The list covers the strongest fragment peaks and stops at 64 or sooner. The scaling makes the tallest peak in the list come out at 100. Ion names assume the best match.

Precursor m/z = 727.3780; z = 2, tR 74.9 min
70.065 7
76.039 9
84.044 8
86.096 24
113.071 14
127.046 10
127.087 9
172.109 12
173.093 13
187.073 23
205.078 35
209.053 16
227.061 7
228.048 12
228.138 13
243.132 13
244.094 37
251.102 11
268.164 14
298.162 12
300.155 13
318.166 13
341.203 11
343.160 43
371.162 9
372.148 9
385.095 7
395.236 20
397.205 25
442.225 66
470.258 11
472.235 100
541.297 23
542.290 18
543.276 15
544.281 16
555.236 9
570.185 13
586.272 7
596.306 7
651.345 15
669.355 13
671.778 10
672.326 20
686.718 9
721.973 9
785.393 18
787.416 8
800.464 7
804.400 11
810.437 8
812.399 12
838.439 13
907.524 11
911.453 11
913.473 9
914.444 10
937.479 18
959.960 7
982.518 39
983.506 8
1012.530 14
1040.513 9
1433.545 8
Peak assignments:
m/z 70.065: P immonium
m/z 76.039: y1
m/z 84.044: E-H2O immonium
m/z 86.096: L/I immonium
m/z 187.073: y2-H2O
m/z 243.132: IE internal
m/z 244.094: b2
m/z 268.164: PGL internal
m/z 300.155: y3-H2O
m/z 318.166: y3
m/z 343.160: b3
m/z 397.205: PGLE internal
m/z 442.225: b4
m/z 470.258: VQIE internal
m/z 472.235: y5
m/z 541.297: b5
m/z 543.276: y6
m/z 651.345: b6-H2O
m/z 669.355: b6
m/z 672.326: y7
m/z 785.393: y8
m/z 913.473: y9
m/z 982.518: b9
m/z 1012.530: y10
Proposed sequence: DQVVVQIEAPGLEG [firm, 99%]
Modified residues: none
Chemical formula: C63H104N16O23
Monoisotopic mass: 1452.7460 Da
Intensity explained: 55%
Bond coverage: 10 of 13
Species: Haloferax mediterranei
Neutral mass: 1452.741 Da
Cleavage: one end was not made by the enzyme

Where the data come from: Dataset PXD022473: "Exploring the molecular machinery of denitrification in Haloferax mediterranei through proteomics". This one is from Haloferax mediterranei ATCC 33500. Experimental condition: strain: R-4 (ATCC 33500); material: membrane fraction (detergent micelles); genotype: wild type; treatment: anaerobic with 50 mM nitrate (denitrifying); time: 6 days anaerobic incubation; medium: 20% salt water with 0.5% yeast extract; extract: Triton X-100 solubilised membrane proteins; method: reversed-phase peptide LC, positive ESI QTOF, Auto MS/MS. The protease used was trypsin. The fragmentation method was CID.